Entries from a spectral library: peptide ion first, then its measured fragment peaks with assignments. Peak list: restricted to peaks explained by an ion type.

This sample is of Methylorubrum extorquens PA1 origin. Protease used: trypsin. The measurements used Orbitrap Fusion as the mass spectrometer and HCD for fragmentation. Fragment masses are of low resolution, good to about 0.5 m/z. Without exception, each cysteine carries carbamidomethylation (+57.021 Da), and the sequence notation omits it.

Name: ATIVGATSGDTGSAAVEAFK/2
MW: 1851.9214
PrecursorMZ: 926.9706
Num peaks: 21
268.1 100 b3-H2O
286.2 47 b3
294.3 27 y2
357.2 13 a4
365.3 15 y3
414.3 13 a5
424.3 43 b5-H2O
494.3 29 y4
593.3 16 y5
661.9 20 y14-H2O^2
735.5 16 y7
784.4 17 y17^2
822.5 13 y8
879.6 39 y9
962.5 14 y10-H2O
963.6 27 y10-NH3
980.6 26 y10
1095.6 29 y11
1152.5 28 y12
1239.7 16 y13
1411.7 16 y15
Reliability: high

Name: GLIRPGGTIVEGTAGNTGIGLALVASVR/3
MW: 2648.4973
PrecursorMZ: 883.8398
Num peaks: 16
361.1 29 y3
432.3 66 y4
531.4 56 y5
644.3 36 y6
690.6 32 b15^2
700.3 23 y15^2
715.3 100 y7
798.2 44 b17^2
817.7 35 b18-H2O^2
828.6 34 y8
865.7 23 b9
877.8 39 prec-H2O^3
1055.7 41 y11
1056.8 34 y11 isotope
1150.6 25 b12
1156.9 23 y12
Reliability: high